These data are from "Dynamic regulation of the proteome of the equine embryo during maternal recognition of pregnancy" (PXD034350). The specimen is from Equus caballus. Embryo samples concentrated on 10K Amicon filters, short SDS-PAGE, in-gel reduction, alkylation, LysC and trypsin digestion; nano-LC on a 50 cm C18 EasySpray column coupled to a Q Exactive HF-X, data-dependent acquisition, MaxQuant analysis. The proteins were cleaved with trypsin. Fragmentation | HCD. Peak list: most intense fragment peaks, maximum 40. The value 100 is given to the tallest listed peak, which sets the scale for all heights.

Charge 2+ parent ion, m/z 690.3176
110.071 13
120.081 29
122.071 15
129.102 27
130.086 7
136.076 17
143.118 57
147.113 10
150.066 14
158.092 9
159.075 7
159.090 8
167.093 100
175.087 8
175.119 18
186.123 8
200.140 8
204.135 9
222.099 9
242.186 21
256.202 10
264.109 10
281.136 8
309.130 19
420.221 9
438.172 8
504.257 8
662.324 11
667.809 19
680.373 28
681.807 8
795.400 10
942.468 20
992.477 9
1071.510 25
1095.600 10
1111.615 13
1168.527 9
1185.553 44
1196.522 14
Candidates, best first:
* [+57.0215]-HNEFDFISGTR	50%
* H[+57.0215]NEFDFISGTR	35%
Same sequence; the site is what is uncertain.
From protein: 3'-phosphoadenosine 5'-phosphosulfate synthase 2 (PAPSS2, A0A3Q2HJZ9)
Residues: 575-585
Organism: Equus caballus
Measured neutral mass: 1378.621 Da
Fragment annotation (best match):
110.071 13 Imm-H
120.081 29 Imm-F
122.071 15 ?
129.102 27 ?
130.086 7 ?
136.076 17 ?
143.118 57 ?
147.113 10 ?
150.066 14 ?
158.092 9 y(1)-NH3
159.075 7 internal-GT
159.090 8 ?
167.093 100 a(1)
175.087 8 ?
175.119 18 y(1)
186.123 8 ?
200.140 8 ?
204.135 9 ?
222.099 9 ?
242.186 21 ?
256.202 10 ?
264.109 10 ?
281.136 8 a(2)
309.130 19 b(2)
420.221 9 y(4)
438.172 8 b(3)
504.257 8 ?
662.324 11 ?
667.809 19 ?
680.373 28 y(6)
681.807 8 precursor-NH3^2
795.400 10 y(7)
942.468 20 y(8)
992.477 9 ?
1071.510 25 y(9)
1095.600 10 ?
1111.615 13 ?
1168.527 9 y(10)-NH3
1185.553 44 y(10)
1196.522 14 ?